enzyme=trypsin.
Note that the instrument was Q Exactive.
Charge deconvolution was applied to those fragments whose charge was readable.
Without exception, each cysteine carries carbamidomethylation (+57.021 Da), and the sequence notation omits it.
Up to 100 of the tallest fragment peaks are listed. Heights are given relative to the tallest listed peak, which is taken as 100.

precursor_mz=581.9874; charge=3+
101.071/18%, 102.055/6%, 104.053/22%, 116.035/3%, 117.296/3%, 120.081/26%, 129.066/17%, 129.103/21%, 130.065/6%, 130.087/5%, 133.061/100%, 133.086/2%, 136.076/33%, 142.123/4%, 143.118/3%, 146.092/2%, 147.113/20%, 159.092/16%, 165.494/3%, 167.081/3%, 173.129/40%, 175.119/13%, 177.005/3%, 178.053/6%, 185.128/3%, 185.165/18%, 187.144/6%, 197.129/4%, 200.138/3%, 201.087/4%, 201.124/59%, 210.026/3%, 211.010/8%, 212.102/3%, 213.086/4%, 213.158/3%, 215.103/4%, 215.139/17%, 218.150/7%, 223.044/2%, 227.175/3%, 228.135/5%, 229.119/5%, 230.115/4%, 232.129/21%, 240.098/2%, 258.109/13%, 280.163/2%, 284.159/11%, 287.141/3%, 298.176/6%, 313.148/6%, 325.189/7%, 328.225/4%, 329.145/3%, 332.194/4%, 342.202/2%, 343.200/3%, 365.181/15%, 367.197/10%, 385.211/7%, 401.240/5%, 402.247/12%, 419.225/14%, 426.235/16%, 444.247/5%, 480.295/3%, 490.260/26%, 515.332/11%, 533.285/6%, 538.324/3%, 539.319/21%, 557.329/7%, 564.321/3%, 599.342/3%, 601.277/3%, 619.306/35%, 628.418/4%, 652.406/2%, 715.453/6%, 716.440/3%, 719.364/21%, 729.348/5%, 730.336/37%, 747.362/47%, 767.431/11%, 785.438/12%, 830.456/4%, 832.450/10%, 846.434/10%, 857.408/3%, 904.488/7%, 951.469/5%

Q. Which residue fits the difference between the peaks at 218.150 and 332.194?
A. They sit 114.044 apart, and that matches asparagine (N) (residue mass 114.043).

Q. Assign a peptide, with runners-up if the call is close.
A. LTQTILDIVQEASNAK, 0.99

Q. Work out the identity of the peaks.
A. y1 147.113; y2 218.150; y3 332.194; y4 419.225; y5 490.260; y6 619.306; y7 747.362; y8 846.434; b2 215.139; b3 343.200; b4 444.247; b5 557.329; b7 785.438; y1-H2O 129.103; y1-NH3 130.087; y2-H2O 200.138; y2-NH3 201.124; y7-H2O 729.348; y7-NH3 730.336; y7-H2O^2+ 365.181; b2-H2O 197.129; b3-H2O 325.189; b4-H2O 426.235; b5-H2O 539.319; b6-H2O 652.406; b7-H2O 767.431; a2 187.144; int(TIL) 328.225; int(QEA) 329.145; int(ILD) 342.202; immonium Q 101.071; immonium E 102.055

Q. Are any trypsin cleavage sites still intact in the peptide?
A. Missed cleavages: none.

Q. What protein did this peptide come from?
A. H/ACA ribonucleoprotein complex subunit 2 (Tb09.160.3670, Q38F38), residues 17 to 32.